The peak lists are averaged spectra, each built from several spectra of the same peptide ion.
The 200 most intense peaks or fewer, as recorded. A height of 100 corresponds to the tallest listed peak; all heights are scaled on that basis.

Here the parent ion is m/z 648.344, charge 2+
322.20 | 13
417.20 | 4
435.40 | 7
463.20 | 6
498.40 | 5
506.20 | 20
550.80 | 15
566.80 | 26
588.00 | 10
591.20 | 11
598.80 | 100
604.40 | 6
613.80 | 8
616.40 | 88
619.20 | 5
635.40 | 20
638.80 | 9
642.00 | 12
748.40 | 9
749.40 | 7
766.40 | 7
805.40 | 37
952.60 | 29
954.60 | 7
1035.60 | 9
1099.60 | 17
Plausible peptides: {"VPM[+15.9949]FGLEAIFR": "almost certain, 99%"}
Calculated monoisotopic mass: 1294.6744 Da
Share of listed intensity explained: 54%
Residues the ladder does not order: F10-R11
What each peak is:
m/z 322.20: y2
m/z 417.20: y3-H2O
m/z 435.40: y3
m/z 463.20: a4
m/z 506.20: y4
m/z 598.80: y10^2
m/z 635.40: y5
m/z 748.40: y6
m/z 805.40: y7
m/z 952.60: y8
m/z 1099.60: y9

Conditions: The sample is from Danio rerio. Fragmentation type: CID. Fragment masses are of low resolution, good to about 0.5 m/z.